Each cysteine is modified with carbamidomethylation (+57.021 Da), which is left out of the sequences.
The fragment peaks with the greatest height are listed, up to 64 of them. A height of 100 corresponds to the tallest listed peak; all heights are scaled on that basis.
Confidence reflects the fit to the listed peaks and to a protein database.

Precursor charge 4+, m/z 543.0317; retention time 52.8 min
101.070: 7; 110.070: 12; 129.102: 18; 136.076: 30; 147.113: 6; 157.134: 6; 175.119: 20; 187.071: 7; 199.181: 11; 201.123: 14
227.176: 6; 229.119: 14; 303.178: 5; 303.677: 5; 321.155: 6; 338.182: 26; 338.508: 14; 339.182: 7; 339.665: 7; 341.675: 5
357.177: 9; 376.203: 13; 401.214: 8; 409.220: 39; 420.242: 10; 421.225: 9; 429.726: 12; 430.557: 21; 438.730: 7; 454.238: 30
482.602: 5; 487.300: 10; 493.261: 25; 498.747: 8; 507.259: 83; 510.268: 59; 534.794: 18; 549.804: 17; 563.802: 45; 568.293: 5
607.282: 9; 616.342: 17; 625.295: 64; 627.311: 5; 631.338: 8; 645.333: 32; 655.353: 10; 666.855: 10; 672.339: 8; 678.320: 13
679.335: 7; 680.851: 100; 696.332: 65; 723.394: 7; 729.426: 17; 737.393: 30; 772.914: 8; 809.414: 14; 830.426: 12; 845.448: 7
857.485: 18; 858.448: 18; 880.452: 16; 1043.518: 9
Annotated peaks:
175.119 → y1
338.182 → y2
409.220 → y3
510.268 → y4
625.295 → y5
696.332 → y6
809.414 → y7
880.452 → y8
1043.518 → y9
341.675 → b5(2+)
438.730 → b7(2+)
507.259 → b8(2+)
338.508 → b8(3+)
563.802 → b9(2+)
376.203 → b9(3+)
645.333 → b10(2+)
430.557 → b10(3+)
680.851 → b11(2+)
454.238 → b11(3+)
737.393 → b12(2+)
772.914 → b13(2+)
830.426 → b14(2+)
321.155 → y2-NH3
607.282 → y5-H2O
678.320 → y6-H2O
339.665 → y6-H2O(2+)
858.448 → b7-H2O
429.726 → b7-H2O(2+)
498.747 → b8-NH3(2+)
672.339 → b11-NH3(2+)
187.071 → internal AD
110.070 → imm. H
136.076 → imm. Y
Top hit: KRHEMPPHIYAIADTAYR
Chance of being right: 99%
Next best: nothing close
Modified residues: none
Molecular formula: C97H149N29O26S
Precursor mass error: +1.3 ppm
Cleavages seen: 12 of 17
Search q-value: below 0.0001
Protein's organism: Mus musculus
Observed mass: 2168.098 Da

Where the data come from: Source organism: Mus musculus. The sample was digested using trypsin. Run on Q Exactive HF-X, fragmented with HCD.